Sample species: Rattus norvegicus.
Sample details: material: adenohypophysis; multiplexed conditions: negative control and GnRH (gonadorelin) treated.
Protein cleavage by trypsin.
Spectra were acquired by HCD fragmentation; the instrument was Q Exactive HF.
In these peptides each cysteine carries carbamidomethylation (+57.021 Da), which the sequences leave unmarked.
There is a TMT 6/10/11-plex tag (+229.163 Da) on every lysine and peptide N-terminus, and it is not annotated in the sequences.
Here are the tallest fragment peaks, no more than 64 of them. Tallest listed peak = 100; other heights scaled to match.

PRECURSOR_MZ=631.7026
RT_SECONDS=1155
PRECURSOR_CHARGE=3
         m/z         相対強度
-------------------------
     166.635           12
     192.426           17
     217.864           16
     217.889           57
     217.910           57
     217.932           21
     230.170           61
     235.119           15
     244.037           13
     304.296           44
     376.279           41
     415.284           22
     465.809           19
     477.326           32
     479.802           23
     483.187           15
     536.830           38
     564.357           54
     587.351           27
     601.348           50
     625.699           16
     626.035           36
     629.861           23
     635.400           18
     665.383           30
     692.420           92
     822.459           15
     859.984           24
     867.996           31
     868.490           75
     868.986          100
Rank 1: KLEENEGASTK
Chance of being right: 0.99
PTMs: only the fixed ones
Elemental formula: C73[13C]12H144N17[15N]3O27
Monoisotopic mass: 1892.0823 Da
Intensity explained: 49%
Bonds covered: 8 of 10
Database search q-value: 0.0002
Protein: SUMO-activating enzyme subunit 2 (Uba2, B1WC32)
Organism: Rattus norvegicus
Neutral mass: 1892.086 Da
Order taken from the database: K1-E3
Interpreted peaks: 376.279: y_1, 477.326: y_2, 564.357: y_3, 635.400: y_4, 692.420: y_5, 415.284: b_3^2, 479.802: b_4^2, 536.830: b_5^2, 601.348: b_6^2, 629.861: b_7^2, 665.383: b_8^2, 625.699: prec-18^3, 626.035: prec-17^3, 230.170: cleaved tag